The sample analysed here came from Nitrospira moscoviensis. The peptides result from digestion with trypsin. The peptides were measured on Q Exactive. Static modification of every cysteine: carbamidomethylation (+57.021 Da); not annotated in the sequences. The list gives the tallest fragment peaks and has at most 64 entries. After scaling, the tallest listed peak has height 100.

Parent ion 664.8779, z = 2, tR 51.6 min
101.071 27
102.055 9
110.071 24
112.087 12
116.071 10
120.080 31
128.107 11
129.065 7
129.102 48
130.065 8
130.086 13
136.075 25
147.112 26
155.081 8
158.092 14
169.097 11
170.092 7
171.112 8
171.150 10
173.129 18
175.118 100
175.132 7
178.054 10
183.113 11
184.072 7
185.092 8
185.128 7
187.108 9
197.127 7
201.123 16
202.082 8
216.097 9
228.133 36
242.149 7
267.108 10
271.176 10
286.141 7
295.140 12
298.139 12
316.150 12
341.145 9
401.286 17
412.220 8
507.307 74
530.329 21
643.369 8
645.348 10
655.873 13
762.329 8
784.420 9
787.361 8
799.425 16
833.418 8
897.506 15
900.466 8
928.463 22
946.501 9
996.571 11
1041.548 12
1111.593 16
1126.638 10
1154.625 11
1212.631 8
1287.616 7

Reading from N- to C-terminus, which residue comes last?
Arginine, symbol R.

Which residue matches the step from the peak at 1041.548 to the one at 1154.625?
The match is leucine or isoleucine (L/I): gap 113.077, residue mass 113.084.

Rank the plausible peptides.
* VTDVLRDEILR (very high, 99%)

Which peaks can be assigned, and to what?
102.055: imm(E); 112.087: imm(R-NH3); 158.092: y1-NH3; 173.129: a2; 175.118: y1; 183.113: b2-H2O; 201.123: b2; 271.176: y2-NH3; 298.139: b3-H2O; 316.150: b3; 401.286: y3; 507.307: y8^2+; 530.329: y4; 645.348: y5; 655.873: prec-H2O^2+; 784.420: y6-NH3; 799.425: b7; 897.506: y7-NH3; 928.463: b8; 996.571: y8-NH3; 1041.548: b9; 1111.593: y9-NH3; 1126.638: a10; 1154.625: b10

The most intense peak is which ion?
mz=175.118; ion=y1; description=the last residue (R), charge 1+

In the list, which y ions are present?
y1, y3, y4, y5 and y8.